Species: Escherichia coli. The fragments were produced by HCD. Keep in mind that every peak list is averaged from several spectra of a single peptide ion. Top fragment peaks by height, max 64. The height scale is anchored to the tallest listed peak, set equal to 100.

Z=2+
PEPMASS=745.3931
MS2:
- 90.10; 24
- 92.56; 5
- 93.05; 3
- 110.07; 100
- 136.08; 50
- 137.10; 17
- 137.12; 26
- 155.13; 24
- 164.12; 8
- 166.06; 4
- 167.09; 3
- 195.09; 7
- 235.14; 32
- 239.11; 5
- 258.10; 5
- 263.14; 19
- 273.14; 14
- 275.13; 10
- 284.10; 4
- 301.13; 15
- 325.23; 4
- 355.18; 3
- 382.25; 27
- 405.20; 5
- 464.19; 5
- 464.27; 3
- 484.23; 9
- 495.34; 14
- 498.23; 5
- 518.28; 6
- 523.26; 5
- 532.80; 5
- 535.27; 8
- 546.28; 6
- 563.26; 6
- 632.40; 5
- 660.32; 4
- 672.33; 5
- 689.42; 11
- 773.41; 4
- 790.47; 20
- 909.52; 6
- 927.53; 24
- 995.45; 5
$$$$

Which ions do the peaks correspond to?
110.07 [H immonium], 136.08 [Y immonium], 235.14 [a2], 382.25 [y4], 137.12 [y1-H2O], 155.13 [y1], 927.53 [y9], 790.47 [y8], 263.14 [b2], 301.13 [internal YH], 273.14 [internal YH-CO], 495.34 [y5], 689.42 [y7], 275.13 [internal HH], 535.27 [a4], 195.09 [internal GH], 909.52 [y9-H2O], 563.26 [b4], 632.40 [y6], 498.23 [b8^2], 532.80 [y10^2], 464.19 [internal YYH], 995.45 [b8], 239.11 [internal HT], 325.23 [y3], 167.09 [internal GH-CO], 464.27 [y9^2]

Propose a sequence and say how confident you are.
1. VYYHHTGHIGGIK[+8.0142] (99%)

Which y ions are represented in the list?
y1, y3, y4, y5, y6, y7, y8, y9 and y10.